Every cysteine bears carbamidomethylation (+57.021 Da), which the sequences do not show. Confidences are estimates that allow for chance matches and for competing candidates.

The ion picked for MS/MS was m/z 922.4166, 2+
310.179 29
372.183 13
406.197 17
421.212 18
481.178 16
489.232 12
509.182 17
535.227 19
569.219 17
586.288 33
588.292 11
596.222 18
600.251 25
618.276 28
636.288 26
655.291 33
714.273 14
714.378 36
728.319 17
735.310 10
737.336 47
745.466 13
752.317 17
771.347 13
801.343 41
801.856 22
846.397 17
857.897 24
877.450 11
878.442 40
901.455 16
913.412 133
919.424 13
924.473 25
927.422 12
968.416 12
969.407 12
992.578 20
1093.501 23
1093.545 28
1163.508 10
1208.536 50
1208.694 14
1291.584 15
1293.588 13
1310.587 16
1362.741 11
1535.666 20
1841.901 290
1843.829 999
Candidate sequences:
#1 ELEYTDTDYKFEYK (99%)
Theoretical neutral mass: 1842.8200 Da; Precursor error: -0.7 ppm; Matched intensity: 65%; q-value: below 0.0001; Protein: Uncharacterized iron-regulated membrane protein (SAMN05444388_101698, A0A1M5H482); Residues: 239-252; Species: Flavobacterium johnsoniae; Observed mass: 1842.819 Da
Fragment matches: [(310.179, "y2"), (372.183, "b3"), (406.197, "internal LEY"), (421.212, "y3-18"), (586.288, "y4"), (618.276, "b5-18"), (636.288, "b5"), (655.291, "y10^2"), (714.378, "y5"), (728.319, "y11-17^2"), (801.343, "y12^2"), (857.897, "y13^2"), (877.450, "y6"), (913.412, "precursor-18^2"), (1093.501, "y8"), (1208.536, "y9"), (1291.584, "y10-18"), (1843.829, "precursor")]

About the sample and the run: Sample source (organism): Flavobacterium johnsoniae. Experimental condition: medium: CYE medium. The digesting enzyme was trypsin. Source instrument: timsTOF Pro.